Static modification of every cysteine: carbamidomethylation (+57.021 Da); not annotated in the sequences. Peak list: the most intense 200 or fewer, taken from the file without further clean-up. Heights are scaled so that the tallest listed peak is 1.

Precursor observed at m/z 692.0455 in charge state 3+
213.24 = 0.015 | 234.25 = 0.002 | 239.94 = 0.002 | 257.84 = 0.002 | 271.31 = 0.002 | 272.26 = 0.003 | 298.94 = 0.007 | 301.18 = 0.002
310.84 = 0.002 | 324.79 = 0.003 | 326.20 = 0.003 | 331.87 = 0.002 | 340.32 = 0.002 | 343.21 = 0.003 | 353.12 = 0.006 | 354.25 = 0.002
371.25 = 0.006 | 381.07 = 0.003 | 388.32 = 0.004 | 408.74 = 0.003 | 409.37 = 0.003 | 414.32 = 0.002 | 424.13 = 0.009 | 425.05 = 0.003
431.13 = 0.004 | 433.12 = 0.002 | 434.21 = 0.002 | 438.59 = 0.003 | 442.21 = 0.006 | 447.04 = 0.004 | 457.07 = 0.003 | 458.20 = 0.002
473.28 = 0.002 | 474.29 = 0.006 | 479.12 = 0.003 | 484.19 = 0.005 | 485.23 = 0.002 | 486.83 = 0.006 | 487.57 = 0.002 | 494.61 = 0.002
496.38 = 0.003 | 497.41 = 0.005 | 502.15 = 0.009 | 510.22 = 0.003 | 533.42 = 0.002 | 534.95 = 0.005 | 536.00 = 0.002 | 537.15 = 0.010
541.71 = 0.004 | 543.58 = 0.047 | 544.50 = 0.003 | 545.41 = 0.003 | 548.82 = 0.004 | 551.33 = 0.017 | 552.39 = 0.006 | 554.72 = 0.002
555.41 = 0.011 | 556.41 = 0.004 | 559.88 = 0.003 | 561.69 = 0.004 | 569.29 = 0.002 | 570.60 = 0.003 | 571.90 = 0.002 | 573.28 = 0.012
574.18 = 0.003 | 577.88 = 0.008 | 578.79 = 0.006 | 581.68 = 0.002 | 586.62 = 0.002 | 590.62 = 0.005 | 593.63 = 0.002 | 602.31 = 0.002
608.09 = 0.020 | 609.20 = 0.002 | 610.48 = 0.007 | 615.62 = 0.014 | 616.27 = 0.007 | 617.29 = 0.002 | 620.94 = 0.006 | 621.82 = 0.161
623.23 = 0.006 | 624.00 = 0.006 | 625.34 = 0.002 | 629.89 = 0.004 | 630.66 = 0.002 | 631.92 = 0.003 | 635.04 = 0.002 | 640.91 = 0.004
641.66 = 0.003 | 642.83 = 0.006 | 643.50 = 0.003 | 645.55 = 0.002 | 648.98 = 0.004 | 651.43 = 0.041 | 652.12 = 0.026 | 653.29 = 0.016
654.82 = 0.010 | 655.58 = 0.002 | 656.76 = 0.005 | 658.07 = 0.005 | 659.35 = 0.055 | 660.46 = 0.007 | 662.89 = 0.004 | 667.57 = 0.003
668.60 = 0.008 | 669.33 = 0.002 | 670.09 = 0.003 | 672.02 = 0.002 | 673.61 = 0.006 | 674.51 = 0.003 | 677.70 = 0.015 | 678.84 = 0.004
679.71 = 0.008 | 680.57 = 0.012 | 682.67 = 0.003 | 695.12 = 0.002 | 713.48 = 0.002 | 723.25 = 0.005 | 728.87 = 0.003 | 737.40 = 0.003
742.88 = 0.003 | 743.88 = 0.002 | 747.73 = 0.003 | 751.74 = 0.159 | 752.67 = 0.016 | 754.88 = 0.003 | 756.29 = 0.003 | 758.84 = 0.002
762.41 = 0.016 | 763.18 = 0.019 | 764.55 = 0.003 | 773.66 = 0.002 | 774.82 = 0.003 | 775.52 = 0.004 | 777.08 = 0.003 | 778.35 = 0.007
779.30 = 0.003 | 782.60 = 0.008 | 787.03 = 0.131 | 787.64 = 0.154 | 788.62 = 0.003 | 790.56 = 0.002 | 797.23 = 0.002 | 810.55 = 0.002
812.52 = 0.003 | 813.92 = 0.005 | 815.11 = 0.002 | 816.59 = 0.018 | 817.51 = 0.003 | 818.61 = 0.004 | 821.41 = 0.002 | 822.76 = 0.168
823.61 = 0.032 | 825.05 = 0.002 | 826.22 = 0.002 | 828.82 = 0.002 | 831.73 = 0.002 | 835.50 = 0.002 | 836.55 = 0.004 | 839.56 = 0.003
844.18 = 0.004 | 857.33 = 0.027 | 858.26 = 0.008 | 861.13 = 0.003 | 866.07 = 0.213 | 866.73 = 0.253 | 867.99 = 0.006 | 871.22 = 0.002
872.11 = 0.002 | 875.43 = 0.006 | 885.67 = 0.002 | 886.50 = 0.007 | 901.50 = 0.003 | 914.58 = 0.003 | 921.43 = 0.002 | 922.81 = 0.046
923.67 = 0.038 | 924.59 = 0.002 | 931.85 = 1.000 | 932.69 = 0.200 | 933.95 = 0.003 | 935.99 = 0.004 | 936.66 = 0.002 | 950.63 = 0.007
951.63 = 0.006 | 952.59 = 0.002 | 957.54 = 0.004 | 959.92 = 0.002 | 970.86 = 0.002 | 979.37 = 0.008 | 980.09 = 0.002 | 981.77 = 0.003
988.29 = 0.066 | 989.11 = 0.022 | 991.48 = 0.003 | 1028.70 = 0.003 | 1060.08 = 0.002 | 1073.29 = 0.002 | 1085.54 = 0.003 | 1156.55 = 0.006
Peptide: VLMSAALSSELRHKYNVR
ID confidence: 0.99
Other candidates: none in contention
Modified residues: none
Chemical formula: C90H152N28O26S
Explained intensity: 55%
Backbone bonds with an ion: 7 of 17
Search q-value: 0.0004
Measured neutral mass: 2073.115 Da
Order not shown by the fragments: L7-S8, S9-R18
Identified fragments: y16+++ or b12-NH3++ at 621.82; y10++ at 651.43; y17+++ at 659.35; y12++ at 751.74; y13++ at 787.03; y14++ at 822.76; y15++ at 866.07; y16++ at 931.85; y17++ at 988.29

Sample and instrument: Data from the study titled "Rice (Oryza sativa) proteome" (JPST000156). Sampled organism(s): Oryza sativa. Conditions of this sample: material: undifferentiated cultured cells; extract: tryptic digest. For digestion, trypsin was used. The mass spectrometer was LTQ Orbitrap. Low-resolution MS/MS; allow 0.5 m/z on fragment masses.